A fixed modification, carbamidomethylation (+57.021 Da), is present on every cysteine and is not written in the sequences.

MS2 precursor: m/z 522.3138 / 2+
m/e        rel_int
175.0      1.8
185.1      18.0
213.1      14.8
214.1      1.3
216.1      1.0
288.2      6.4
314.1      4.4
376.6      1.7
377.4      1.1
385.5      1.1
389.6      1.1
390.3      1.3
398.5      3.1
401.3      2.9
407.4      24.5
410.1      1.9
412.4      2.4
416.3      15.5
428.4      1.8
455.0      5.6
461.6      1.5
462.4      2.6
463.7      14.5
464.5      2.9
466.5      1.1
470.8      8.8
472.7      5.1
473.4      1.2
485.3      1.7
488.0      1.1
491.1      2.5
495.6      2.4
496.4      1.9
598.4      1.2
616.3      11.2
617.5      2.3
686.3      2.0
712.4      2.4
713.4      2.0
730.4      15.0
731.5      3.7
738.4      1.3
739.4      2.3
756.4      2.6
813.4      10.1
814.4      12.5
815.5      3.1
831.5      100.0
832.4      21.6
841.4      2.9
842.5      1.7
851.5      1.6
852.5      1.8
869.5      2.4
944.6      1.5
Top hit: VITNTNILR
Chance of being right: 99%
Theoretical neutral mass: 1042.6135 Da
Cleavages seen: 7 of 8
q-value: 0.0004
Source protein: Dihydrolipoyl dehydrogenase (pdhD, Q600F1)
Residues the ladder does not order: T5-N6
Explained peaks:
ion	m/z
y7	831.5
y7-H2O++	407.4
y7 iso1	832.4
a2	185.1
y7++	416.3
y6	730.4
b2	213.1
y8-H2O++	463.7
y7-NH3	814.4
y5	616.3
y7-H2O	813.4
y2	288.2
y8++	472.7
b3	314.1
y6 iso1	731.5
y7-NH3 iso1	815.5
y3	401.3
a8	841.4
b7	756.4
b8	869.5
y6-H2O	712.4
b7-NH3	739.4
y5 iso1	617.5

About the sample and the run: Species in the dataset: Mesomycoplasma hyopneumoniae 232 and Mycoplasma feriruminatoris. Whole-proteome label-free shotgun comparison of a slow-growing mycoplasma (M. hyopneumoniae) and a fast-growing one (M. feriruminatoris) to study proteome features linked to growth rate. Cells of each species were grown in their own medium, lysed with urea or SDS buffer, with two biological replicates per condition and species. Conditions of this sample: strain: 232; material: cells; medium: Hayflick medium without glucose with 0.5% sodium pyruvate; time: 48 h growth. Protease for the digest: trypsin. Which instrument and fragmentation? LTQ Orbitrap Velos and CID. Fragment masses are of low resolution, good to about 0.5 m/z.